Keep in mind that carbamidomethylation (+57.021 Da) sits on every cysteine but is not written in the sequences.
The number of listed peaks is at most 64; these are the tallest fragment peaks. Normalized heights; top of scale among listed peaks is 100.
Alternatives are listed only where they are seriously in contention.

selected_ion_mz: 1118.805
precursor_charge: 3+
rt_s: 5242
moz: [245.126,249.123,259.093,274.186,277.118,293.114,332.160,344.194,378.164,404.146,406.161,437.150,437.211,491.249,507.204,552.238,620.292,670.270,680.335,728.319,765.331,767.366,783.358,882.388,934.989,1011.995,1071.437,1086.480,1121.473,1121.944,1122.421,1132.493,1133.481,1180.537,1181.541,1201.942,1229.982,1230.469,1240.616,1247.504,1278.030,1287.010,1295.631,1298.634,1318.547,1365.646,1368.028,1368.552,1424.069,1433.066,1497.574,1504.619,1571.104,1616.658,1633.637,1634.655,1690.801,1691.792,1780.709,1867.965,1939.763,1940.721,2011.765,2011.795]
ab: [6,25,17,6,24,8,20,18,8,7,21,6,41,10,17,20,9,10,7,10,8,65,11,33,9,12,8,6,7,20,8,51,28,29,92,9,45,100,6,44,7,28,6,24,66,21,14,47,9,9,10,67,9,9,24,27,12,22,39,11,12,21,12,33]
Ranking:
1. ITFEEYLGCTEACFEWADSYDSKDFDR: 99%
Calculated mass: 3353.3805 Da | Explained intensity: 58% | Bonds covered: 15 of 26 | Stretches of unproven order: I1-E4, G8-C9, T10-E11, A12-E15, S19-Y20, F25-R27
Annotated peaks:
249.12  internal TF
259.09  internal EE
277.12  internal FE
293.11  internal EY
332.16  y5-NH3++
344.19  b3-H2O
378.16  internal TFE
406.16  internal FEE
437.15  internal CFE
437.21  y3
491.25  b4
507.20  internal TFEE
552.24  y4
620.29  b5
680.34  y5
765.33  b6-H2O
767.37  y6
783.36  b6
882.39  y7
1121.47  y18++
1132.49  y9
1229.98  y20++
1230.47  y10-NH3
1247.50  y10
1278.03  y21-NH3++
1318.55  y11
1368.03  y22++
1424.07  y23-NH3++
1504.62  y12
1616.66  y13-NH3
2011.80  y16

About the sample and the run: The sample is from Sordaria macrospora. Recorded for this sample: strain: R19027 (wild type); genotype: wild type; genome: PRJNA391581; material: mycelium; time: 7 days; medium: BMM liquid medium; method: trypsin digestion, pH 8. Peptides were produced with trypsin as the protease.